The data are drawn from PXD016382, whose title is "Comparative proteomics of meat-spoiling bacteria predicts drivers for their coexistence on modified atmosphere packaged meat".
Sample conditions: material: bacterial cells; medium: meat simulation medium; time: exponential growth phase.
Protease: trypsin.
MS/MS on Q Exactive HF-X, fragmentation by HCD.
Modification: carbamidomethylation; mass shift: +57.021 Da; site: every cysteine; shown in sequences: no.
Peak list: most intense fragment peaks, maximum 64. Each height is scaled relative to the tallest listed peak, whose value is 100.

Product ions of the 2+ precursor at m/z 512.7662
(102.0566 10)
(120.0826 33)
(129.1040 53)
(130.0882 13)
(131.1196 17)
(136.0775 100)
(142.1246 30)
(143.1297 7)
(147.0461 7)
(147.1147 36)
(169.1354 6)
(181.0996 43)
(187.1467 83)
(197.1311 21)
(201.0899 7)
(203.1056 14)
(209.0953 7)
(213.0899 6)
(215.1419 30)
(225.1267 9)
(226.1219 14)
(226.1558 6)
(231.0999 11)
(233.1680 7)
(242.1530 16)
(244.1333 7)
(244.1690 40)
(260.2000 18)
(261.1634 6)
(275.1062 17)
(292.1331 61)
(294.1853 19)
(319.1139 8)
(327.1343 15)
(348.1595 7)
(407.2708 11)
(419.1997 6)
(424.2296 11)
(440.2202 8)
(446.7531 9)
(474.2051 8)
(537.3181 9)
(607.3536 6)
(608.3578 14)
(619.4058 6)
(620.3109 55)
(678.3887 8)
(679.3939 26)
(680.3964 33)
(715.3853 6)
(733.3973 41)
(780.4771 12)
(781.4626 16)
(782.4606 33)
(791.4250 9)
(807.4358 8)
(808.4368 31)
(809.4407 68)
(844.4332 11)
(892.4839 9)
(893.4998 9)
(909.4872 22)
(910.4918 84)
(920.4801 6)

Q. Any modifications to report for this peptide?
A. No.

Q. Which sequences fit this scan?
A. YQLPNDFK
Chance of being right: 98%

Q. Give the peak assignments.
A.
m/z 147.11: y1
m/z 294.19: y2
m/z 620.31: y5
m/z 733.40: y6
m/z 292.13: b2
m/z 129.10: y1-H2O
m/z 130.09: y1-NH3
m/z 715.39: y6-H2O
m/z 844.43: y7-NH3
m/z 275.11: b2-NH3
m/z 327.13: int. PND
m/z 440.22: int. LPND
m/z 474.21: int. PNDF
m/z 120.08: immonium F
m/z 136.08: immonium Y
Probable co-eluting peptide: ITEAAEFIK (2+, m/z 511.29): b2 215.14, y2 260.20, y3 407.27, y5 607.35, y6 678.39, y7 807.44